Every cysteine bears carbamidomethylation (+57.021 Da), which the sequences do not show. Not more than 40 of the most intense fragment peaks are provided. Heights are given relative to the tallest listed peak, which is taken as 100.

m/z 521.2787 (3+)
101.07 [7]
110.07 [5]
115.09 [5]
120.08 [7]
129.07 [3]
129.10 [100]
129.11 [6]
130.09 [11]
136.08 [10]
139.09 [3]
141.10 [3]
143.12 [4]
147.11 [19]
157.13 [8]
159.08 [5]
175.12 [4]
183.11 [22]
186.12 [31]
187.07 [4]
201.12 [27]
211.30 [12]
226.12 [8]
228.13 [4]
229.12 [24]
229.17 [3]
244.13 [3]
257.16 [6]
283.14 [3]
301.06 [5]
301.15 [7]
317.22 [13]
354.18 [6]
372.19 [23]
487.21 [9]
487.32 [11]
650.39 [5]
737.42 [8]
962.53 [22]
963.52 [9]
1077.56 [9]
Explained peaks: imm(Q) at 101.07; y1-H2O at 129.10; y1-NH3 at 130.09; imm(Y) at 136.08; y1 at 147.11; a2 at 201.12; internal-GIG at 228.13; b2 at 229.12; internal-AGK at 257.16; internal-GKD at 301.15; y3 at 317.22; internal-DAGK at 372.19; y5 at 487.32; y6 at 650.39; y7 at 737.42; y9 at 962.53; y10 at 1077.56
Suggested sequence: LDAGKDPQSYGIGLK
ID confidence: near certain, 99%
Mods: none; Molecular formula: C69H112N18O23; Calculated monoisotopic mass: 1560.8148 Da; Precursor mass error: -0.3 ppm; Intensity explained: 64%; Observed mass: 1560.814 Da

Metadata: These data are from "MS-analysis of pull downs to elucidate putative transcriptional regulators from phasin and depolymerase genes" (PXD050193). The material is from Cupriavidus necator H16. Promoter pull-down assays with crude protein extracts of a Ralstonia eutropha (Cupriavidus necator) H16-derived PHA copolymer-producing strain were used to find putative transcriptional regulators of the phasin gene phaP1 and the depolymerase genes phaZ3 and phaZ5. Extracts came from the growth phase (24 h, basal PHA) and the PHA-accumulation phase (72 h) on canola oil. Sample conditions: strain: Re2058/pCB113 (derived from H16); material: promoter pull-down eluate from crude protein extract; medium: mineral salts medium with canola oil and urea; treatment: promoter DNA pull-down. Digestion: trypsin. Acquired on Q Exactive HF. Peaks come from MaxQuant's processed lists, in which most multiply charged fragments are given as 1+.